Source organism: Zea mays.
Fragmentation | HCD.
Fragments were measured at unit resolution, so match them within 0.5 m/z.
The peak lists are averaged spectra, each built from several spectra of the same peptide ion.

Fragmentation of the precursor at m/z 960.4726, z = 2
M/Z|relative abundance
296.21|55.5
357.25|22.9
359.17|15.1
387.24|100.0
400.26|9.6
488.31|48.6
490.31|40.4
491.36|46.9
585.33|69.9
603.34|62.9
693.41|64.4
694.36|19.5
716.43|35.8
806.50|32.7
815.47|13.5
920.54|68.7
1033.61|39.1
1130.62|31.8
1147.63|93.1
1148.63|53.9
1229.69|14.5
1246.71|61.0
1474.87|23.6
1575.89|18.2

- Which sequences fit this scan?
  #1 AC(+57.02)LTDLVNLNLSDNTEK: near certain, 99%

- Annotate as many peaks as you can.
  y3-H2O	359.17
y4	491.36
y6	693.41
y6+i	694.36
y7	806.50
y8	920.54
y9	1033.61
y10-NH3	1130.62
y10	1147.63
y10+i	1148.63
y11-NH3	1229.69
y11	1246.71
y13	1474.87
y14	1575.89

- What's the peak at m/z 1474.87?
  m/z 1474.87 is identified as y13, representing the last 13 residues (DLVNLNLSDNTEK), charge 1+.

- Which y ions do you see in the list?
  y4, y6, y7, y8, y9, y10, y11, y13 and y14.